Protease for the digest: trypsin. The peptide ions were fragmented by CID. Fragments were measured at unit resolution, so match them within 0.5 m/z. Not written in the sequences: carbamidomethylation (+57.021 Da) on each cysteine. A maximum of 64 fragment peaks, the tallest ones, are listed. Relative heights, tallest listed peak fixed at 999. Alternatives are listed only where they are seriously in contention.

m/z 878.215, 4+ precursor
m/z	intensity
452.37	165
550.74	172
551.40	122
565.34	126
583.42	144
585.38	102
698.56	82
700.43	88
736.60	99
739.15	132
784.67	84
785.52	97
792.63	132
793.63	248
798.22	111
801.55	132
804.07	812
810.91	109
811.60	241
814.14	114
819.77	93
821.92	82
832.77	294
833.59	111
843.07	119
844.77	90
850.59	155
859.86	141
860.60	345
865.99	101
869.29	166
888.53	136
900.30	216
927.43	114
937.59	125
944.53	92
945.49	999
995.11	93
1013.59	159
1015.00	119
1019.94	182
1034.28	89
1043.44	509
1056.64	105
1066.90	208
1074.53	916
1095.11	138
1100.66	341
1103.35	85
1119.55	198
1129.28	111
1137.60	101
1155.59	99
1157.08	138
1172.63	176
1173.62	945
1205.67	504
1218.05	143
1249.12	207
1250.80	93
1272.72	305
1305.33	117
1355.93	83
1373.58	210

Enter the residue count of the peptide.
The peptide has 33 residues.

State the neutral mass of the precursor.
3508.831 Da, i.e. (m/z − 1.00728) × 4.

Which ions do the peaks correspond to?
736.60 y13^2+, 843.07 y16^2+, 1015.00 y19^2+, 1043.44 y20^2+, 1157.08 y22^2+, 1205.67 y23^2+, 804.07 y23^3+, 1249.12 y24^2+, 785.52 b7, 900.30 b8, 1013.59 b9, 1100.66 b10, 1103.35 b21^2+, 1250.80 b24^2+, 583.42 b5-H2O

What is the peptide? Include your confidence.
1. R[Label:13C(6)15N(4)]GDVYLADLSPVQGSEQGGVR[Label:13C(6)15N(4)]PVVIIQNDTGNK[Label:13C(6)15N(2)] - 99%

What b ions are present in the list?
b7, b8, b9, b10, b21 and b24.

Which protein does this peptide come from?
Endoribonuclease MazF (mazF, A6QIR4), residues 4 to 36.

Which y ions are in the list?
y13, y16, y19, y20, y22, y23 and y24.